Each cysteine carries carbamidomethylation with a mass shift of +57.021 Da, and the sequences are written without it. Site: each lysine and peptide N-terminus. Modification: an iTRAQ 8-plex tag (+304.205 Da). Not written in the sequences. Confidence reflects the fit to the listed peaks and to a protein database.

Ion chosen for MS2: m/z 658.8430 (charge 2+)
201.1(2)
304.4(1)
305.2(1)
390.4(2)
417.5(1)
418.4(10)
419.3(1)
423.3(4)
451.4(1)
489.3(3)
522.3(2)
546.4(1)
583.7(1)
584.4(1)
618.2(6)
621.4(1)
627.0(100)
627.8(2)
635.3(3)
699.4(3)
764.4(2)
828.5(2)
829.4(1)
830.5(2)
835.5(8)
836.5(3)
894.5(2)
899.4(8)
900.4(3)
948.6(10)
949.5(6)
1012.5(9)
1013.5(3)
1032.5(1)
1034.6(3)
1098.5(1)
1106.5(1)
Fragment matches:
  423.3 y3
  699.4 y5
  828.5 y6
  899.4 y7
  418.4 b1
  489.3 b2
  894.5 b5
  390.4 a1
  419.3 b1 isotope
  829.4 y6 isotope
  900.4 y7 isotope
Candidate: LAEM(ox)ETFR [fairly high]
Elemental formula: C50[13C]7H93N14[15N]O18S | Calculated mass: 1315.6749 Da | Precursor mass error: -2.6 ppm | Intensity explained: 19% | Backbone bonds with an ion: 4 of 7 | Protein match: Ceramide transfer protein (Cert1, D4ACN6) | Location: 288-295 | Neutral mass: 1315.671 Da

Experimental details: Species of origin: Rattus rattus. Sample details: material: INS-1E insulinoma cells; strain: INS-1E. Protease: trypsin. Recorded with CID fragmentation (instrument: LTQ Orbitrap Velos). Fragment tolerance: 0.5 m/z.